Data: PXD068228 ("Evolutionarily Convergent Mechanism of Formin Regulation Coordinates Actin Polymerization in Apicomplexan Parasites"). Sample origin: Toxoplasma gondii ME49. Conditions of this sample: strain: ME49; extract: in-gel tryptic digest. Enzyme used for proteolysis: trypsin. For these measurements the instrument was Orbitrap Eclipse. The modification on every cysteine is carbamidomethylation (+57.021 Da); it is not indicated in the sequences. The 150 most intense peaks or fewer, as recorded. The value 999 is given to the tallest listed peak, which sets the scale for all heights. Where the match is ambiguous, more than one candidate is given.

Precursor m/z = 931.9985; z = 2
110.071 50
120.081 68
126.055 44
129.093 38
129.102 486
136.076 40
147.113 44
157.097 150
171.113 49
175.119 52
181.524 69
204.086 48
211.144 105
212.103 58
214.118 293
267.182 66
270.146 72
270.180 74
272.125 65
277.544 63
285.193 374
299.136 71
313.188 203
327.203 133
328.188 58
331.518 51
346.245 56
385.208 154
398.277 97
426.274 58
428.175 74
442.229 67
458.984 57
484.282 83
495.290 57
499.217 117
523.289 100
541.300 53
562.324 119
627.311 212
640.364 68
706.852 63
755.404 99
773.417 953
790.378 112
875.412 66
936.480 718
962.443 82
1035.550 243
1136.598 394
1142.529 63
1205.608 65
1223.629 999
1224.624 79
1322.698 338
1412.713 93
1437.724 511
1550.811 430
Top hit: GVGVLDVSTVYPNSEAKK
ID confidence: 0.99
PTMs: none; Molecular formula: C82H135N21O28; Calculated mass: 1861.9785 Da; Share of listed intensity explained: 81%; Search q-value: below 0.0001; Protein match: Uncharacterized protein (TGME49_217680, S8EUV4); Taxon: Toxoplasma gondii; Neutral mass: 1861.982 Da; Residues whose order the peaks leave open: G1-V2, P12-N13, S14-E15, A16-K17
Identified fragments:
129.102,a2
136.076,imm. Y
147.113,y1
157.097,b2
212.103,int. PN
214.118,b3
270.180,int. GVL
285.193,a4
299.136,int. PNS
313.188,b4
328.188,int. VLD
346.245,y3
385.208,int. GVLD
398.277,a5
426.274,b5
499.217,int. PNSEA
523.289,b6-H2O
541.300,b6
562.324,y5
627.311,int. PNSEAK
640.364,b7
755.404,y7-H2O
773.417,y7
936.480,y8
1035.550,y9
1136.598,y10
1205.608,y11-H2O
1223.629,y11
1224.624,y11 iso1
1322.698,y12
1437.724,y13
1550.811,y14